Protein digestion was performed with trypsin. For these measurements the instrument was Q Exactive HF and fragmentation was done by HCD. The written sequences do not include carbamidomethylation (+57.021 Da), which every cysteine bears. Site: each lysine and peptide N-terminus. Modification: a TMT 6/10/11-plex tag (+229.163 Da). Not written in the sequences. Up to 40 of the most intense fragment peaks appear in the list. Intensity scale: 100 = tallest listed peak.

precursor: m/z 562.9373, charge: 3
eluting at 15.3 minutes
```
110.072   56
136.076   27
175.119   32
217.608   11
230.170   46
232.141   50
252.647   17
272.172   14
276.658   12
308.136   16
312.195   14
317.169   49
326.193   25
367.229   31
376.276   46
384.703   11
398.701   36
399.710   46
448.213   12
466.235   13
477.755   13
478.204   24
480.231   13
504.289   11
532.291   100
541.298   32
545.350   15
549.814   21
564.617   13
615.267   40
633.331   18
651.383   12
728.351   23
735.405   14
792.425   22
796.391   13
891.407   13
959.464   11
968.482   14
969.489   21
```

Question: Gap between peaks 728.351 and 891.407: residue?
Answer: The gap is 163.056, which matches tyrosine (Y), residue mass 163.063.

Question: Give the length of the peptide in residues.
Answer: The peptide is 11 residues long.

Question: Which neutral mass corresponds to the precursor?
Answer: 1685.790 Da = 3 × (m/z − 1.00728).

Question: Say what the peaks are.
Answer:
175.12	y_1
232.14	y_2
478.20	y_4
615.27	y_5
308.14	y_5^2+
728.35	y_6
891.41	y_7
367.23	b_1
504.29	b_2
252.65	b_2^2+
633.33	b_3
317.17	b_3^2+
796.39	b_4
398.70	b_4^2+
959.46	b_5
480.23	b_5^2+
110.07	imm H
136.08	imm Y
230.17	intact tag

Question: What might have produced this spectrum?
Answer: HHEYYLHMDGR (99%)

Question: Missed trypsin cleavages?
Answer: Zero.

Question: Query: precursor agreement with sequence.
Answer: With a calculated m/z of 562.9385, the error comes to -2.1 ppm.